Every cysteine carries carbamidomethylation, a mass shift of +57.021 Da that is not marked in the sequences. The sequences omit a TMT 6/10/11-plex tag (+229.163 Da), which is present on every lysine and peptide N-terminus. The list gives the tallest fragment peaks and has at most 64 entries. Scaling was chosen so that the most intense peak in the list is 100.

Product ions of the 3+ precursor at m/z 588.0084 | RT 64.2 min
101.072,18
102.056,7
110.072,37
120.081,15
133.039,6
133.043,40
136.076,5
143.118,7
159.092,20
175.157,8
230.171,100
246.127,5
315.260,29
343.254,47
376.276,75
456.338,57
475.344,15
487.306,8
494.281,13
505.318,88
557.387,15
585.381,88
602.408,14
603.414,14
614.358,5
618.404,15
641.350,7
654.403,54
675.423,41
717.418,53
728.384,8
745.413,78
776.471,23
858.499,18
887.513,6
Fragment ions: Q immonium (101.072) | E immonium (102.056) | C(cam) immonium (133.043) | tag ion (230.171) | a(1) (315.260) | b(1) (343.254) | y(1) (376.276) | b(2) (456.338) | y(2)-H2O (487.306) | y(2) (505.318) | a(3) (557.387) | b(3) (585.381) | y(3) (618.404) | y(4) (675.423) | a(4) (717.418) | b(4) (745.413) | y(5) (776.471) | b(5) (858.499)
Best candidate: IIECIQTGIEK
Confidence: 99%
Theoretical neutral mass: 1761.0112 Da
Error: -4.4 ppm
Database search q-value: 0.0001
Order not fixed by the main ion series: none

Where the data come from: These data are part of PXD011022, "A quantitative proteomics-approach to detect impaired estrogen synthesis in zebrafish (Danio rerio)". Taxonomy: Danio rerio. Sample details: material: liver; time: 21 days exposure. Protein digestion was performed with trypsin. Instrument | Q Exactive.